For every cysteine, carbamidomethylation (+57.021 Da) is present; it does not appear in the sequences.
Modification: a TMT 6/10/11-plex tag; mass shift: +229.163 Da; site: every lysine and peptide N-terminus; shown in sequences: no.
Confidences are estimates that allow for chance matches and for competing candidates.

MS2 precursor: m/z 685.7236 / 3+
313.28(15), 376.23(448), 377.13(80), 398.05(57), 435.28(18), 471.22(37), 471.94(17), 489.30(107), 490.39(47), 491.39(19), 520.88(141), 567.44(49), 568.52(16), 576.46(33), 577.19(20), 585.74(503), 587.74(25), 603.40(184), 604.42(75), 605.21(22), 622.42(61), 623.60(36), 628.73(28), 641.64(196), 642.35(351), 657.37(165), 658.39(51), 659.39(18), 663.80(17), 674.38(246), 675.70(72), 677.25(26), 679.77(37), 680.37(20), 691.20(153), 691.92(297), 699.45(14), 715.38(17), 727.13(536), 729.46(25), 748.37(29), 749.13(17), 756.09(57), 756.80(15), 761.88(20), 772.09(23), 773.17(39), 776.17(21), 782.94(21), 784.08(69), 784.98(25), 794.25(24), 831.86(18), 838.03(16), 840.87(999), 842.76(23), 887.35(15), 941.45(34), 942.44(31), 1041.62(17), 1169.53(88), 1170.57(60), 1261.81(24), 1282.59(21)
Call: TAYDNFVELVANLK [0.99]
PTMs: only the fixed ones | Elemental formula: C89[13C]8H153N19[15N]2O27 | Theoretical neutral mass: 2054.1454 Da | Precursor mass error: +1.7 ppm | Matched intensity: 72% | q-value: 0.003 | Organism: Homo sapiens | Observed mass: 2054.149 Da | Order not shown by the fragments: T1-D4
Fragment annotation: 376.23: y1 | 489.30: y2 | 603.40: y3 | 674.38: y4 | 1261.81: y9 | 680.37: b4 | 794.25: b5 | 941.45: b6 | 520.88: b7^2 | 1169.53: b8 | 585.74: b8^2 | 1282.59: b9 | 641.64: b9^2 | 691.20: b10^2 | 727.13: b11^2 | 784.08: b12^2 | 840.87: b13^2 | 657.37: y4-NH3 | 622.42: y9-H2O^2 | 377.13: y1 isotope | 490.39: y2 isotope | 604.42: y3 isotope | 658.39: y4-NH3 isotope | 1170.57: b8 isotope

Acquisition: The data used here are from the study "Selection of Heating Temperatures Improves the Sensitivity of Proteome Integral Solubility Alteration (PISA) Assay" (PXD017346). The sample under study is from Homo sapiens. Recorded for this sample: material: cell line lysate. The protein sample was treated with trypsin for digestion. Recorded with CID fragmentation (instrument: Orbitrap Fusion). Fragments were measured at unit resolution, so match them within 0.5 m/z.